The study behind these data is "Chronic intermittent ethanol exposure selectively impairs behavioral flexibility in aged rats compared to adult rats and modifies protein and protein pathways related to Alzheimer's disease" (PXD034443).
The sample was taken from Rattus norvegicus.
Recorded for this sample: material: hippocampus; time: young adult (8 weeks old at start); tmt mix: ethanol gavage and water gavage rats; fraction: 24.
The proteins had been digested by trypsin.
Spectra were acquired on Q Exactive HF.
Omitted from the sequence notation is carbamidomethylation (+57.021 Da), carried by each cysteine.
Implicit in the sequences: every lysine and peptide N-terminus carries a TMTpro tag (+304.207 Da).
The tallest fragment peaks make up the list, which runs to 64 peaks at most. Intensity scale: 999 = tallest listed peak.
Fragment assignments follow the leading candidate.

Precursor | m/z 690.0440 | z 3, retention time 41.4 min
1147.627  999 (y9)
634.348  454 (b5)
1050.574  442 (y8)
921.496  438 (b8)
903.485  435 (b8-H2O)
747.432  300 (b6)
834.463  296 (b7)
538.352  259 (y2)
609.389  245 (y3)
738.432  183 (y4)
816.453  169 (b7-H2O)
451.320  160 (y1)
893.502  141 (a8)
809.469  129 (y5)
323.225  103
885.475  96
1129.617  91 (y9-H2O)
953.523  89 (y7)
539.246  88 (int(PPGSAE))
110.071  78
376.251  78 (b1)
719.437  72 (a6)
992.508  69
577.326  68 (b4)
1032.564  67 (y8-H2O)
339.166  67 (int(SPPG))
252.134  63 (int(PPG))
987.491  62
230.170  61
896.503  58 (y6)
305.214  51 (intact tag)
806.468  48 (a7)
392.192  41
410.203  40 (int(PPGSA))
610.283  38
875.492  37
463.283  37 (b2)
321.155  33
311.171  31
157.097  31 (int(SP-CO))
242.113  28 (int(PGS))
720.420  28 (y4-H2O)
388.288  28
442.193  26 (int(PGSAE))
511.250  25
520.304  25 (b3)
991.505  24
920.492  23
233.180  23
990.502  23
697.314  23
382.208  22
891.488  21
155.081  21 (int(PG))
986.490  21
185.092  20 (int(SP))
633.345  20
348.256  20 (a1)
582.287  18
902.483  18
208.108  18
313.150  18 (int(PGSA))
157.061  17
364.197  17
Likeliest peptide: ASGGGLSSPPGSAEASK 99%
Molecular formula: C75[13C]14H148N20[15N]4O31; Calculated monoisotopic mass: 2067.1093 Da; Precursor error: +0.4 ppm; Share of listed intensity explained: 85%; Bonds covered: 16 of 16; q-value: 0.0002